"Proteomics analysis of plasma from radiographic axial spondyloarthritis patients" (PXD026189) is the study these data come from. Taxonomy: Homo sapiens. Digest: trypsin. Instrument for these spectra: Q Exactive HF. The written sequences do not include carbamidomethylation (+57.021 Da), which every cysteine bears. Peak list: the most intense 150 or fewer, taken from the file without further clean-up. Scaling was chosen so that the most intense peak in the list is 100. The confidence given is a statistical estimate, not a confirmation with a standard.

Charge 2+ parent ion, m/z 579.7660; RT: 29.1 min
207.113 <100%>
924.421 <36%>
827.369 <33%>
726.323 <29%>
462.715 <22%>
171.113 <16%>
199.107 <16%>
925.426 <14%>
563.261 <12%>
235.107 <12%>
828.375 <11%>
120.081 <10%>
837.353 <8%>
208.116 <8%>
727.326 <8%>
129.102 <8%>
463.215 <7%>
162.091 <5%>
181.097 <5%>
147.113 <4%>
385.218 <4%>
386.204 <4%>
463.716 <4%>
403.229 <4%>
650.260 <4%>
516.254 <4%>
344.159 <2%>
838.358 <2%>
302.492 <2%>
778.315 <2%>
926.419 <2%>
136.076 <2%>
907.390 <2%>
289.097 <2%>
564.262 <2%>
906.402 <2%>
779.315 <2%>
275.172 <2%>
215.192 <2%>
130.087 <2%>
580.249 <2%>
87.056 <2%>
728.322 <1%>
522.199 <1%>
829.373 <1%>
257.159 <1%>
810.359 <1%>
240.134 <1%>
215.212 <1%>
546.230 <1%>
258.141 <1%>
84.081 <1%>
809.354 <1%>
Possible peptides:
1. SFPTYCQQK (99%)
Modifications: only the fixed ones
Molecular formula: C51H75N13O16S
Monoisotopic mass: 1157.5175 Da
Precursor mass error: -0.1 ppm
Matched intensity: 91%
Backbone bonds with an ion: 7 of 8
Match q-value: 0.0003
Organism: Homo sapiens
Neutral mass: 1157.517 Da
Peak identities:
84.081	Imm-K-NH3
120.081	Imm-F
129.102	y1-H2O
130.087	y1-NH3
136.076	Imm-Y
147.113	y1
171.113	int PT-CO
181.097	int PT-H2O
199.107	int PT
207.113	a2
208.116	a2 isotope
235.107	b2
257.159	y2-H2O
258.141	y2-NH3
275.172	y2
289.097	int CQ
385.218	y3-H2O
386.204	y3-NH3
403.229	y3
462.715	y7++
463.215	y7++ isotope
463.716	y7++ 2nd isotope
522.199	int PTYC
546.230	y4-NH3
563.261	y4
564.262	y4 isotope
650.260	int PTYCQ
726.323	y5
727.326	y5 isotope
778.315	int PTYCQQ
779.315	int PTYCQQ isotope
809.354	y6-H2O
827.369	y6
828.375	y6 isotope
829.373	y6 2nd isotope
907.390	y7-NH3
924.421	y7
925.426	y7 isotope